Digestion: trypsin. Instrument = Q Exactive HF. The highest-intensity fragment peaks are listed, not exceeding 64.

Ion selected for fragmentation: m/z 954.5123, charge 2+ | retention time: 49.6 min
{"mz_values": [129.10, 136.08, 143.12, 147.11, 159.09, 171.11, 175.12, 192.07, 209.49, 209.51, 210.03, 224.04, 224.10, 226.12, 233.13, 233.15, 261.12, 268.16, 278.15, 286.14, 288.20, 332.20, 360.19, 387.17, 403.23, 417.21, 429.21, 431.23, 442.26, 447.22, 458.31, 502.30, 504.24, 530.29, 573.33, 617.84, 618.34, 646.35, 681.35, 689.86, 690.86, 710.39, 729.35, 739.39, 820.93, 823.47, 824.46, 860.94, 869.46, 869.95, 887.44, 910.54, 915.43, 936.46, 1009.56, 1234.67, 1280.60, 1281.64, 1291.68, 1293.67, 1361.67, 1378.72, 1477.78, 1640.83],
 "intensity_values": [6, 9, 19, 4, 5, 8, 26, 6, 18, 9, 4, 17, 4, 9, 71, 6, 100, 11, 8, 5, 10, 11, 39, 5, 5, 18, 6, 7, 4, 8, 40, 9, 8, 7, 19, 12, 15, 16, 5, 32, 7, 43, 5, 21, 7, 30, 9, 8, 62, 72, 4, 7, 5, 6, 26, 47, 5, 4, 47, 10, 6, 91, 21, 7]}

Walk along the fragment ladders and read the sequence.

For the precursor at m/z 954.5123 in charge state 2+, the neutral mass is 1907.010 Da.

y series, reading in from the C-terminus, initial value water plus a proton (19.018):
y1 175.12: +156.10 = R
y2 288.20: +113.08 = L/I
y4 458.31: +170.11 = a mass that would fit A + V, or G + L/I
y5 573.33: +115.02 = D
y6 710.39: +137.06 = H
y7 823.47: +113.08 = L/I
y8 1009.56: +186.09 = W
y10 1234.67: +225.11 = a mass that would fit P + Q
y11 1291.68: +57.01 = G
y12 1378.72: +87.04 = S
y13 1477.78: +99.06 = V
Delta mass, final y ion to intact peptide (MH+): 430.24 = a stretch of undetermined residues

b ladder as read from the N-terminus, with a proton (1.007) as the base:
b2 171.11: +170.10 = a mass that would fit A + V, or G + L/I
b3 268.16: +97.05 = P
b4 431.23: +163.07 = Y

Partial sequence: <gap 170.10>PYVSG<gap 225.11>WLHD<gap 170.11>LR. L stands for leucine or isoleucine, which have the same mass.

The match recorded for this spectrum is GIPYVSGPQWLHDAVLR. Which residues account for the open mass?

170.10 = GI (calculated 170.106)
225.11 = PQ (calculated 225.111)
170.11 = AV (calculated 170.106)
The whole peptide comes to 1907.005 Da, against 1907.010 measured.

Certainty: very strong, 99%
What each peak is:
136.08  immonium Y
143.12  a2
159.09  immonium W
171.11  b2
175.12  y1
226.12  int. PQ
233.13  int. PY-CO
261.12  int. PY
268.16  b3
286.14  int. DAV
288.20  y2
360.19  int. PYV
403.23  a4
431.23  b4
447.22  int. PYVS
458.31  y4
504.24  int. PYVSG
573.33  y5
617.84  y10^2+
618.34  y10^2+ M+1
646.35  y11^2+
681.35  y12-NH3^2+
689.86  y12^2+
710.39  y6
739.39  y13^2+
820.93  y14^2+
823.47  y7
860.94  y15-NH3^2+
869.46  y15^2+
869.95  y15^2+ M+1
1009.56  y8
1234.67  y10
1291.68  y11
1378.72  y12
1477.78  y13